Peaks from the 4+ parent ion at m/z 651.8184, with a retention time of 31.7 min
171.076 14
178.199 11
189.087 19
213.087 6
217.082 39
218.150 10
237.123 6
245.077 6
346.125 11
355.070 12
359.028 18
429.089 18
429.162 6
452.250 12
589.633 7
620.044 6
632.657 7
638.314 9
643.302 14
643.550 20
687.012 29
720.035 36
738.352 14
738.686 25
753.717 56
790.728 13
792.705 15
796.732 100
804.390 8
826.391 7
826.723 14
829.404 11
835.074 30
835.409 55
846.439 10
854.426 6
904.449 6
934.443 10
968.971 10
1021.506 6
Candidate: TDETVYTSETRRATAGQVADYAAK
Confidence: 0.90
Mass error: -0.7 ppm
Cleavages seen: 10 of 23
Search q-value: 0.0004
Protein match: Plant Late Embryo Abundant (LEA) related (LOC112292504, A0A2K1JDB7)
Position in protein: 912-935
Species: Physcomitrium patens
Observed mass: 2603.244 Da
Order not fixed by the main ion series: T7-Q17, A19-D20, Y21-A22, A23-K24
Labelled peaks: y2 (218.150); y4 (452.250); y6 (638.314); y18^3+ (632.657); y19^3+ (687.012); y20^3+ (720.035); y21^3+ (753.717); y22^3+ (796.732); y23^3+ (835.074); b2 (217.082); b3 (346.125); b17^2+ (934.443); y9-18 (904.449); y19-17^2+ (1021.506); b4-18 (429.162); a2 (189.087); internal-DE (245.077); y23^3+ iso1 (835.409)

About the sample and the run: Organism: Physcomitrium patens. The sample: material: gametophore; extract: endogenous peptides. These peptides were analyzed without prior protease digestion. MS instrument: Q Exactive HF | fragmentation: HCD.